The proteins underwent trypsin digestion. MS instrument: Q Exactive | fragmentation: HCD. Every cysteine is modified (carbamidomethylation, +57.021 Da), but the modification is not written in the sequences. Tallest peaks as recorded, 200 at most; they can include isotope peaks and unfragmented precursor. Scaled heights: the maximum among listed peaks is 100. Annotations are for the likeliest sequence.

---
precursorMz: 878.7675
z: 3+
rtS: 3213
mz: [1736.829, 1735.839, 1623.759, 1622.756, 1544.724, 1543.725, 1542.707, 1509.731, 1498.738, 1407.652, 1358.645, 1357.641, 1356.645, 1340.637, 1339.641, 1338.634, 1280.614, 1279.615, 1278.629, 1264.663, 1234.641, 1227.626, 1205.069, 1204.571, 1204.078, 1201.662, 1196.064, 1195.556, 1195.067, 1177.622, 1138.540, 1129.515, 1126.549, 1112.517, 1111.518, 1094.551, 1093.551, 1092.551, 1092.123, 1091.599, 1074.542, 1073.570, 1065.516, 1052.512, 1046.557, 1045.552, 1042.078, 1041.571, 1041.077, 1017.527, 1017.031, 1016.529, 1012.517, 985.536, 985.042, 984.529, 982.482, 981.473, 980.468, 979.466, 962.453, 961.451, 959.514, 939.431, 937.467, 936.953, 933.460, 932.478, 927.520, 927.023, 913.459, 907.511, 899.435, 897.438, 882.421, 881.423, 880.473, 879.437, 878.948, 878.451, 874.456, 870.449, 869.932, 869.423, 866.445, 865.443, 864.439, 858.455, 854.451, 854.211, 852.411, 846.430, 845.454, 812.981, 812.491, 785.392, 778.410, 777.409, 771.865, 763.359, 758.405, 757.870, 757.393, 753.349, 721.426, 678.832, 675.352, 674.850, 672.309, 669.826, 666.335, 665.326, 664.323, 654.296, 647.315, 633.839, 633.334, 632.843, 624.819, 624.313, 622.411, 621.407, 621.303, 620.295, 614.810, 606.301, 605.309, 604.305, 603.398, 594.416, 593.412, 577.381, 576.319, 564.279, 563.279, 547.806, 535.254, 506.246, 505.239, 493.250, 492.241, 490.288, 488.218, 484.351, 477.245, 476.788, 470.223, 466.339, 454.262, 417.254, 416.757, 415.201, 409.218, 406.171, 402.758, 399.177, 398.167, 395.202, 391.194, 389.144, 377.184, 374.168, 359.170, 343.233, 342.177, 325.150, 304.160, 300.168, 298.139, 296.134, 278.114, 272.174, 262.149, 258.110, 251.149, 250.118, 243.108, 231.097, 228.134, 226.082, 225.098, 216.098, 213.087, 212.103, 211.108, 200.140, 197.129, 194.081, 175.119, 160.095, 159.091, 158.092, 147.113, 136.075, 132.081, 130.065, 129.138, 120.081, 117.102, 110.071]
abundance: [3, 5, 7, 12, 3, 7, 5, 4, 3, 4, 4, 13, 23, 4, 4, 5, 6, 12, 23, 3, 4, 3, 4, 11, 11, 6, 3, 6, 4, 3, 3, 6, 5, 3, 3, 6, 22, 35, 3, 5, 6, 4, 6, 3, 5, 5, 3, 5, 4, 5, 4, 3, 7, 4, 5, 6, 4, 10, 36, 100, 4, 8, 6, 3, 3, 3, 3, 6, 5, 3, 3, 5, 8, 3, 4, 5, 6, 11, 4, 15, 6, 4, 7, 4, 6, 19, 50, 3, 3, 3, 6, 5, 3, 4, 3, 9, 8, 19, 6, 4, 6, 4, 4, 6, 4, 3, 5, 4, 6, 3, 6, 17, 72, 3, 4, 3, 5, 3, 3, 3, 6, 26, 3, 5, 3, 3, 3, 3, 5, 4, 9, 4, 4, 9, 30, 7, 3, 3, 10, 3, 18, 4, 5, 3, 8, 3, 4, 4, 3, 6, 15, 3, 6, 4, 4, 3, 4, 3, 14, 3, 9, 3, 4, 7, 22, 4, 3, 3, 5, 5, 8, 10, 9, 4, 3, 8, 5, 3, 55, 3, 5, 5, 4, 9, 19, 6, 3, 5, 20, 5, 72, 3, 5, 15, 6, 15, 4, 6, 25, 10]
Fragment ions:
- 175.119: y1
- 304.160: y2
- 391.194: y3
- 492.241: y4
- 563.279: y5
- 664.323: y6
- 777.409: y7
- 864.439: y8
- 979.466: y9
- 1092.551: y10
- 1278.629: y11
- 1407.652: y12
- 1622.756: y14
- 1735.839: y15
- 936.953: y16^2
- 1065.516: y19^2
- 1204.078: y21^2
- 228.134: b2
- 342.177: b3
- 505.239: b4
- 604.305: b5
- 675.352: b6
- 899.435: b8
- 1012.517: b9
- 1126.549: b10
- 1356.645: b12
- 678.832: b12^2
- 771.865: b13^2
- 158.092: y1-NH3
- 374.168: y3-NH3
- 846.430: y8-H2O
- 961.451: y9-H2O
- 1074.542: y10-H2O
- 1138.540: y20-NH3^2
- 1195.067: y21-H2O^2
- 211.108: b2-NH3
- 325.150: b3-NH3
- 488.218: b4-NH3
- 881.423: b8-H2O
- 605.309: b11-H2O^2
- 1338.634: b12-H2O
- 669.826: b12-H2O^2
- 763.359: b13-NH3^2
- 200.140: a2
- 477.245: a4
- 984.529: a9
- 213.087: internal-TE-H2O
- 216.098: internal-NT
- 225.098: internal-SH
- 231.097: internal-TE
- 243.108: internal-QN
- 250.118: internal-NY-CO
- 251.149: internal-HI
- 272.174: internal-WI-CO
- 278.114: internal-NY
- 296.134: internal-ASH
- 300.168: internal-WI
- 377.184: internal-NYV
- 395.202: internal-VASH
- 406.171: internal-QNY
- 409.218: internal-ASHI
- 110.071: imm H
- 136.075: imm Y
- 159.091: imm W
- 160.095: imm W+i
- 493.250: y4+i
- 506.246: b4+i
- 564.279: y5+i
- 665.326: y6+i
- 666.335: y6+2i
- 778.410: y7+i
- 865.443: y8+i
- 866.445: y8+2i
- 882.421: b8-H2O+i
- 962.453: y9-H2O+i
- 980.468: y9+i
- 981.473: y9+2i
- 982.482: y9+3i
- 985.536: a9+i
- 1093.551: y10+i
- 1094.551: y10+2i
- 1204.571: y21^2+i
- 1205.069: y21^2+2i
- 1339.641: b12-H2O+i
- 1340.637: b12-H2O+2i
- 1357.641: b12+i
- 1358.645: b12+2i
- 1623.759: y14+i
- 1736.829: y15+i
Possible identities:
1. VQNYVASHINTEWIDSLTATSER - confident
PTMs: none | Chemical formula: C114H176N32O40 | Mass error: +3.2 ppm | Explained intensity: 65% | Precursor neutral mass: 2633.281 Da